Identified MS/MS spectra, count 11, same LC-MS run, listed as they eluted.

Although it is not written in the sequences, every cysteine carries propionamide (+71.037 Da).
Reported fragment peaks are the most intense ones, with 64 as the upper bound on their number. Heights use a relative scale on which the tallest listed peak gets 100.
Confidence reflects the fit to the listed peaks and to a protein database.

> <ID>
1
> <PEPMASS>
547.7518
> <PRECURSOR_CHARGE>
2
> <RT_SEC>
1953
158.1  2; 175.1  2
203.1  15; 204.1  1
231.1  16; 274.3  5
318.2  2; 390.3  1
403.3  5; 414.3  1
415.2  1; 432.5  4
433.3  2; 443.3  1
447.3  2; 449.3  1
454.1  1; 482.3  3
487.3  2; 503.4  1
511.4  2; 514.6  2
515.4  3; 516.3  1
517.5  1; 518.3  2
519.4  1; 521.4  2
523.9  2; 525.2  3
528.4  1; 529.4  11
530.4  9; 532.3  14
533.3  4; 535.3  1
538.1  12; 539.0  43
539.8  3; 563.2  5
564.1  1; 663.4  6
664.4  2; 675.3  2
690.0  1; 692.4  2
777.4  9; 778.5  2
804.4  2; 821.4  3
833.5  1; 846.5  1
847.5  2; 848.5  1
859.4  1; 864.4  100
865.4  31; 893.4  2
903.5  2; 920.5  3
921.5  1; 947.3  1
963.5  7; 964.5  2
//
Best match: MVSNMEEVR 99%
Chemical formula: C43H75N13O16S2 | From protein: Glutamine--fructose-6-phosphate aminotransferase [isomerizing] (glmS, Q18CK9)
Fragment annotation: 175.1 [y1], 203.1 [a2], 231.1 [b2], 274.3 [y2], 318.2 [b3], 403.3 [y3], 482.3 [y8++], 515.4 [y4-NH3], 532.3 [y4], 533.3 [y4 M+1], 539.0 [parent-H2O++], 563.2 [b5], 564.1 [b5 M+1], 663.4 [y5], 664.4 [y5 M+1], 692.4 [b6], 777.4 [y6], 778.5 [y6 M+1], 804.4 [b7-NH3], 821.4 [b7], 847.5 [y7-NH3], 848.5 [y7-NH3 M+1], 864.4 [y7], 865.4 [y7 M+1], 920.5 [b8], 921.5 [b8 M+1], 963.5 [y8], 964.5 [y8 M+1]

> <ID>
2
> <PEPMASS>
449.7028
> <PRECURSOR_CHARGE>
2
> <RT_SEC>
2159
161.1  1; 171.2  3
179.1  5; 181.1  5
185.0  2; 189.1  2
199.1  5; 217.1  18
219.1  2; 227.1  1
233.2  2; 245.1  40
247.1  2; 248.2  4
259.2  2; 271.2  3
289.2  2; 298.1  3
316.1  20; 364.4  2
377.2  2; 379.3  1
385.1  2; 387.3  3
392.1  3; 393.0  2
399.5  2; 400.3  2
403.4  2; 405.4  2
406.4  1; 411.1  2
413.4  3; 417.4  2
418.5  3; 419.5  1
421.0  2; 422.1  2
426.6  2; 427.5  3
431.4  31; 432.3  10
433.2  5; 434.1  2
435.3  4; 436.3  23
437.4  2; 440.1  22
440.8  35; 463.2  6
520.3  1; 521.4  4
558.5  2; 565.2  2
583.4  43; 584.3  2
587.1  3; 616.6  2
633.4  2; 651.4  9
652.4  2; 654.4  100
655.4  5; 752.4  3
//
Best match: DEAFGMTK 99%
Chemical formula: C38H59N9O14S | From protein: Aldehyde-alcohol dehydrogenase (adhE1, Q184F6)
Fragment annotation: 217.1 [a2], 245.1 [b2], 248.2 [y2], 298.1 [b3-H2O], 316.1 [b3], 436.3 [y4], 437.4 [y4 M+1], 440.8 [parent-H2O++], 463.2 [b4], 565.2 [y5-H2O], 583.4 [y5], 584.3 [y5 M+1], 633.4 [b6-H2O], 651.4 [b6], 652.4 [b6 M+1], 654.4 [y6], 655.4 [y6 M+1], 752.4 [b7]

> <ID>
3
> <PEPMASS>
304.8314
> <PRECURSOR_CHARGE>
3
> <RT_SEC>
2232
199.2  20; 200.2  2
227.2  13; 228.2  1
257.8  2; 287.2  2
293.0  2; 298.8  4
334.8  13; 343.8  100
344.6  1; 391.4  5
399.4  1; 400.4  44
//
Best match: IIGDHTEK 90%
Chemical formula: C39H65N11O14 | From protein: Pyruvate:ferredoxin oxidoreductase (pfo, Q183B6)
Fragment annotation: 199.2 [a2], 227.2 [b2], 298.8 [parent-H2O+++], 334.8 [y6-H2O++], 343.8 [y6++], 391.4 [y7-H2O++], 400.4 [y7++]

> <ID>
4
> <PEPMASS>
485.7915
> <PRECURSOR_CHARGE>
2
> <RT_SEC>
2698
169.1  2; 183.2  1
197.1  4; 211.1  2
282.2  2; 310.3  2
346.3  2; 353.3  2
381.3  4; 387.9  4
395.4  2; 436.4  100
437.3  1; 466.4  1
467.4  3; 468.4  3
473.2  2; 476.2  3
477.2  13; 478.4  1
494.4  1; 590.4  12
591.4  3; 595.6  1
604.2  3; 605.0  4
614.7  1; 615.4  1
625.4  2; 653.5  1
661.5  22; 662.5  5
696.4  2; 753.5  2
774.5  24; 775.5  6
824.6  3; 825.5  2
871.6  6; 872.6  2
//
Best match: VPLAIMAQK 99%
Chemical formula: C44H79N11O11S | From protein: Aldehyde-alcohol dehydrogenase (adhE1, Q184F6)
Fragment annotation: 169.1 [a2], 197.1 [b2], 282.2 [a3], 310.3 [b3], 346.3 [y3], 353.3 [a4], 381.3 [b4], 387.9 [y7++], 436.4 [y8++], 494.4 [b5], 590.4 [y5], 591.4 [y5 M+1], 625.4 [b6], 661.5 [y6], 662.5 [y6 M+1], 774.5 [y7], 775.5 [y7 M+1], 824.6 [b8], 825.5 [b8 M+1], 871.6 [y8], 872.6 [y8 M+1]

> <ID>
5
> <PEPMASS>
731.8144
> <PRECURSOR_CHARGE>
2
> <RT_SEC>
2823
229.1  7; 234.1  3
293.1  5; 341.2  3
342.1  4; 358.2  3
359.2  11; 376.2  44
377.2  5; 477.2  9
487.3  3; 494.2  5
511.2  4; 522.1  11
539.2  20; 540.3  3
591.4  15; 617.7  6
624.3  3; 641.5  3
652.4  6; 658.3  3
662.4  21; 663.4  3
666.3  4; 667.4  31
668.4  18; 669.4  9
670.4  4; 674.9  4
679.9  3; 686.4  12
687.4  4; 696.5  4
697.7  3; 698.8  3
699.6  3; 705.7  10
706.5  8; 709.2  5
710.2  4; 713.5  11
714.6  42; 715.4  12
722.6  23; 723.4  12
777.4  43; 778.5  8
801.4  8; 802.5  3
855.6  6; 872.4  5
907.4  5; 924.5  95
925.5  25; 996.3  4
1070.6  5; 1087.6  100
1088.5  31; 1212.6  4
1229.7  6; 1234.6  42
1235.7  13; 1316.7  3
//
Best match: NNFYFDANNESK 99%
Chemical formula: C64H87N17O23
Fragment annotation: 229.1 [b2], 234.1 [y2], 358.2 [b3-H2O], 359.2 [b3-NH3], 376.2 [b3], 377.2 [b3 M+1], 477.2 [y4], 511.2 [a4], 522.1 [b4-NH3], 539.2 [b4], 540.3 [b4 M+1], 591.4 [y5], 662.4 [y6], 663.4 [y6 M+1], 674.9 [y11++], 686.4 [b5], 687.4 [b5 M+1], 777.4 [y7], 778.5 [y7 M+1], 801.4 [b6], 802.5 [b6 M+1], 872.4 [b7], 907.4 [y8-NH3], 924.5 [y8], 925.5 [y8 M+1], 1070.6 [y9-NH3], 1087.6 [y9], 1088.5 [y9 M+1], 1212.6 [b10-NH3], 1229.7 [b10], 1234.6 [y10], 1235.7 [y10 M+1], 1316.7 [b11]

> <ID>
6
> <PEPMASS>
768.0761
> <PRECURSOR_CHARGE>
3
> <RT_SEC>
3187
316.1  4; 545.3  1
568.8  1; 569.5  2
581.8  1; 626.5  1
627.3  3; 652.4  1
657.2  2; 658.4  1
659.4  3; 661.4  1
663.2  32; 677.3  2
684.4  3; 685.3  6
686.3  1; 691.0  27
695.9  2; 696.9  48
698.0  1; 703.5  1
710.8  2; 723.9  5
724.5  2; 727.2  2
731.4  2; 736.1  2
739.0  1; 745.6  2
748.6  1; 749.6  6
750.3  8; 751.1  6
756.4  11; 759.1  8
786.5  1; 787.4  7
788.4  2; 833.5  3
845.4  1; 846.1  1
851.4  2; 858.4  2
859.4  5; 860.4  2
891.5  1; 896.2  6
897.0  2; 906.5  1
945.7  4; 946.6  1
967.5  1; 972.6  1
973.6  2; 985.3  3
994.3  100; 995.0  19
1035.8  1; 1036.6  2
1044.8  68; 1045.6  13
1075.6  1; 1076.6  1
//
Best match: DVTPVTEAVLDKQTNQTTTIK 99%
Chemical formula: C98H168N26O37 | From protein: Penicillin-binding protein 1A (CD630_07810, Q189X7)
Fragment annotation: 316.1 [b3], 663.2 [y18+++], 696.9 [y19+++], 745.6 [y13++], 749.6 [b14++], 787.4 [y7-H2O], 788.4 [y7-H2O M+1], 896.2 [y16++], 945.7 [y17++], 994.3 [y18++], 1044.8 [y19++]

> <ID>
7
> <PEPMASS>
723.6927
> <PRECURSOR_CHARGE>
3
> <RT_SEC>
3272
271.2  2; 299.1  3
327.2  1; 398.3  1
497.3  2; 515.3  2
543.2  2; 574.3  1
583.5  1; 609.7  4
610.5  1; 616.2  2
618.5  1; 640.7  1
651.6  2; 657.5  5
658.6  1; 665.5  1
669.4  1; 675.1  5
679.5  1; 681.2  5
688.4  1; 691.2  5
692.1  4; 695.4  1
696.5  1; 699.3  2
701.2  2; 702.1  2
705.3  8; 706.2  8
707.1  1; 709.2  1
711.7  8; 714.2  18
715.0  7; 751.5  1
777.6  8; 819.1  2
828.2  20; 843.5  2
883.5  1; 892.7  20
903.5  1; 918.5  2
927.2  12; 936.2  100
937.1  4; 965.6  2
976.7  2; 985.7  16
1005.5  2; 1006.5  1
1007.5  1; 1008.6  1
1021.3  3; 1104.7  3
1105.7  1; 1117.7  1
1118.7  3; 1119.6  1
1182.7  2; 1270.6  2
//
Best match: AGAVSETTATDSAANATFEVKK 99%
Chemical formula: C91H149N25O36 | From protein: Hemagglutinin/adhesin cwpV (cwpV, Q188W0)
Fragment annotation: 299.1 [b4], 616.2 [b7], 657.5 [y19+++], 681.2 [y20+++], 691.2 [y13++], 777.6 [y15++], 828.2 [y16++], 892.7 [y17++], 927.2 [y18-H2O++ or y18-NH3++], 936.2 [y18++ or y8], 985.7 [y19++], 1021.3 [y20++]

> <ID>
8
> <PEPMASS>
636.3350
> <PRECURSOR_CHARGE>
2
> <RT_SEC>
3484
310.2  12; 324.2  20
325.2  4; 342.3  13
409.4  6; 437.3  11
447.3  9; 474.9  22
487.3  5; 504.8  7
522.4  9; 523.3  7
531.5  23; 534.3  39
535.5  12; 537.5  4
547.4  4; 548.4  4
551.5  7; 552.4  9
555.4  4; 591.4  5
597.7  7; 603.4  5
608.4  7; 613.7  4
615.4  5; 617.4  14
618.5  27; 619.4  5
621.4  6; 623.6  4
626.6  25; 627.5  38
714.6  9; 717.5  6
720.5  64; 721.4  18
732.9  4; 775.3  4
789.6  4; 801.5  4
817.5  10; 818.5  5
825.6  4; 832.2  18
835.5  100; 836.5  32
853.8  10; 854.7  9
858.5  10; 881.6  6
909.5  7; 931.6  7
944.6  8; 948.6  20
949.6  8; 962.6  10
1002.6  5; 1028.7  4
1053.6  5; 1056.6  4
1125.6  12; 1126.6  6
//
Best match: (-17.03)-QVLLDSVSHYK 99%
Chemical formula: C58H90N14O18 | From protein: Transcription-repair-coupling factor (mfd, Q181A0)
Fragment annotation: 310.2 [y2], 324.2 [b3], 437.3 [b4], 447.3 [y3], 474.9 [y8++], 522.4 [y9-H2O++], 531.5 [y9++], 534.3 [y4], 535.5 [y4 M+1], 552.4 [b5], 615.4 [y5-H2O], 621.4 [b6-H2O], 627.5 [parent-H2O++], 720.5 [y6], 817.5 [y7-H2O], 835.5 [y7], 836.5 [y7 M+1], 931.6 [y8-NH3], 944.6 [b9-H2O], 948.6 [y8], 949.6 [y8 M+1], 962.6 [b9], 1125.6 [b10], 1126.6 [b10 M+1]

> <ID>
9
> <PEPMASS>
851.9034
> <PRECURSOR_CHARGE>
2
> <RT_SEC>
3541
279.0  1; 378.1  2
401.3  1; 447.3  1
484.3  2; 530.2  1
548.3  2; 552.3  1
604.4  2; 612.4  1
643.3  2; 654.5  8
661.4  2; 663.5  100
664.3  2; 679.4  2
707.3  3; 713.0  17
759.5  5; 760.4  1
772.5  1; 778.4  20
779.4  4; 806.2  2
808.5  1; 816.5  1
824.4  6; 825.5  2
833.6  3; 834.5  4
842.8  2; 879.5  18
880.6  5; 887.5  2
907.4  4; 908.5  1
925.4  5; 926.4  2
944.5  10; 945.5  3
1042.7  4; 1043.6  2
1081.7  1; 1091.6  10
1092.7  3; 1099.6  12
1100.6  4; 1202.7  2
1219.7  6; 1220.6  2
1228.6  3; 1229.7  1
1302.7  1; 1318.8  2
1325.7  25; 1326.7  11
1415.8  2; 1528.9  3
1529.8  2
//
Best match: YDVPEGYTPETYLR 99%
Chemical formula: C78H111N17O26 | From protein: DNA polymerase III subunit alpha (dnaE, Q180P3)
Fragment annotation: 378.1 [b3], 552.3 [y4], 604.4 [b5], 643.3 [b6-H2O], 654.5 [y11-H2O++], 661.4 [b6], 663.5 [y11++], 713.0 [y12++], 778.4 [y6], 779.4 [y6 M+1], 824.4 [b7], 825.5 [b7 M+1], 879.5 [y7], 880.6 [y7 M+1], 907.4 [b8-H2O], 908.5 [b8-H2O M+1], 925.4 [b8], 926.4 [b8 M+1], 1042.7 [y8], 1043.6 [y8 M+1], 1099.6 [y9], 1100.6 [y9 M+1], 1228.6 [y10], 1229.7 [y10 M+1], 1325.7 [y11], 1326.7 [y11 M+1], 1528.9 [b13], 1529.8 [b13 M+1]

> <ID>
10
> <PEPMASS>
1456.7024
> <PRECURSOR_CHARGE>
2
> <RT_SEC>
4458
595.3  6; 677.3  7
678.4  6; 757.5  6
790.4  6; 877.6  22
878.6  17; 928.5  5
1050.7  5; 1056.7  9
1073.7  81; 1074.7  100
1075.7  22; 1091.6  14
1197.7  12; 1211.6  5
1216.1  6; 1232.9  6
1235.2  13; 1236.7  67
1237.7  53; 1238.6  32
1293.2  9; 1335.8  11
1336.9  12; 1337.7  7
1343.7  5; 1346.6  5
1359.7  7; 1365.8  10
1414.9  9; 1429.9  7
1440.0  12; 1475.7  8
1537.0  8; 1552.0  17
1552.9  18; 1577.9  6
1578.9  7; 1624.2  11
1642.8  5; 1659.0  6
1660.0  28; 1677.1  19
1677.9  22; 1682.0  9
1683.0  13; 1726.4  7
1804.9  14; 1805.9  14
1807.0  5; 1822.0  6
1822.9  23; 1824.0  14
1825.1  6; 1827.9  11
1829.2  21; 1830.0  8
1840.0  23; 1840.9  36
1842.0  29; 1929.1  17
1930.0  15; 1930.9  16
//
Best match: IAGANASGDNLTFESEVYPVSLDAMNVK 90%
Chemical formula: C126H198N32O45S | From protein: Oxidoreductase (CD630_16230, Q186H7)
Fragment annotation: 757.5 [b9], 790.4 [y7], 877.6 [y8], 1056.7 [y10-NH3], 1073.7 [y10], 1232.9 [b13], 1236.7 [y11], 1237.7 [y11 M+1], 1335.8 [y12], 1343.7 [b14-H2O], 1552.0 [y14], 1552.9 [y14 M+1], 1577.9 [b16], 1578.9 [b16 M+1], 1659.0 [b17-H2O], 1660.0 [b17-NH3], 1822.0 [b18-H2O], 1822.9 [b18-NH3], 1824.0 [b18-NH3 M+1], 1827.9 [y16], 1840.0 [b18], 1929.1 [y17], 1930.0 [y17 M+1]

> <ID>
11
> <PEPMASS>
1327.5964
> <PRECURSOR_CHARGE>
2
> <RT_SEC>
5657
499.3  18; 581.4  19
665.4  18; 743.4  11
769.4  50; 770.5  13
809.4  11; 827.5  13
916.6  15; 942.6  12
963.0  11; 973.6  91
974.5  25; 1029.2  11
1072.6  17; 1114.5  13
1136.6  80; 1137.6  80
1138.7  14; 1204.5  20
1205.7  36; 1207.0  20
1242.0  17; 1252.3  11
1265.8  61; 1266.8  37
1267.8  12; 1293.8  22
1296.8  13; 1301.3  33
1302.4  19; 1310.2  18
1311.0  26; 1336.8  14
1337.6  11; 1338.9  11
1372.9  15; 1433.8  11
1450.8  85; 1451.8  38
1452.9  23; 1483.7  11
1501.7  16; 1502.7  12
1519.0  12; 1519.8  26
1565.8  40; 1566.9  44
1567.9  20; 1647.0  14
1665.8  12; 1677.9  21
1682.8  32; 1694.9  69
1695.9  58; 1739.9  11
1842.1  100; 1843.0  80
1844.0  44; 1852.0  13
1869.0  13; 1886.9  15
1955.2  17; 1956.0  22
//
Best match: GPSWANSLFEDNAEYGFGMYTAVK 99%
Chemical formula: C121H168N28O38S | From protein: Pyruvate:ferredoxin oxidoreductase (pfo, Q183B6)
Fragment annotation: 499.3 [b5], 581.4 [y5], 769.4 [y7], 770.5 [y7 M+1], 916.6 [y8], 942.6 [b9-H2O], 973.6 [y9], 974.5 [y9 M+1], 1072.6 [b10-NH3], 1136.6 [y10], 1204.5 [b11], 1265.8 [y11], 1266.8 [y11 M+1], 1336.8 [y12], 1337.6 [y12 M+1], 1433.8 [y13-NH3], 1450.8 [y13], 1451.8 [y13 M+1], 1501.7 [b14-NH3], 1502.7 [b14-NH3 M+1], 1519.0 [b14], 1565.8 [y14], 1566.9 [y14 M+1], 1694.9 [y15], 1695.9 [y15 M+1], 1842.1 [y16], 1843.0 [y16 M+1], 1869.0 [b17-NH3], 1955.2 [y17], 1956.0 [y17 M+1]

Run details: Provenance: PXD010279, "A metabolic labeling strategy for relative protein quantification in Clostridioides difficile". Source species: Clostridioides difficile 630. Cytosolic protein from sonicated cells, 14N sample mixed 1:1 with 15N heavy standard, SDS-PAGE with 10 gel slices, in-gel trypsin digestion, iRT peptides; nanoLC C18 80 min gradient, LTQ Orbitrap Velos Pro, top-20 DDA. Sample details: strain: 630Δerm; material: cells; extract: cytosolic protein fraction; medium: brain heart infusion (BHI) complex medium; time: late exponential phase; internal standard: 15N-labelled cells grown on 15N-CDCM. Proteolysis: trypsin. Instrument: LTQ Orbitrap Velos (fragmentation by CID). The fragment scans are low resolution (about ±0.5 m/z).